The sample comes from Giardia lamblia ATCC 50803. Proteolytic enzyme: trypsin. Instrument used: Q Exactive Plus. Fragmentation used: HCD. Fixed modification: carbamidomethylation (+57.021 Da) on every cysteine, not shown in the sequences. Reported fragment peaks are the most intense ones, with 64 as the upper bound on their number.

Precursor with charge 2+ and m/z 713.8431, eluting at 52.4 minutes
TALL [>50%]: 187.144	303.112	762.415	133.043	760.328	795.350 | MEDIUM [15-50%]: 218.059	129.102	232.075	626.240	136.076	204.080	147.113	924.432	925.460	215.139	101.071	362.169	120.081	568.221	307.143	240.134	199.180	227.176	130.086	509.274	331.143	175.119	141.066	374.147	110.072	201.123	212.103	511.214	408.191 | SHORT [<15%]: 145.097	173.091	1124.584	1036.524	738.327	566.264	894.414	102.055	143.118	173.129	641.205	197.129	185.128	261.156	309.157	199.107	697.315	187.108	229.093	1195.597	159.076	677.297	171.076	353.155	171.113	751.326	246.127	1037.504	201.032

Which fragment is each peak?
147.11 (y1), 261.16 (y2), 509.27 (y4), 762.42 (y7), 925.46 (y8), 1124.58 (y10), 1195.60 (y11), 232.08 (b2), 303.11 (b3), 374.15 (b4), 129.10 (y1-H2O), 130.09 (y1-NH3), 1036.52 (y9-NH3), 133.04 (a1), 204.08 (a2), 101.07 (imm Q), 120.08 (imm F), 136.08 (imm Y)

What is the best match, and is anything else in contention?
1. CAAAQYPGVFTNK	99%

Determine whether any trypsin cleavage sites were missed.
No missed sites.

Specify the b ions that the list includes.
b2, b3 and b4.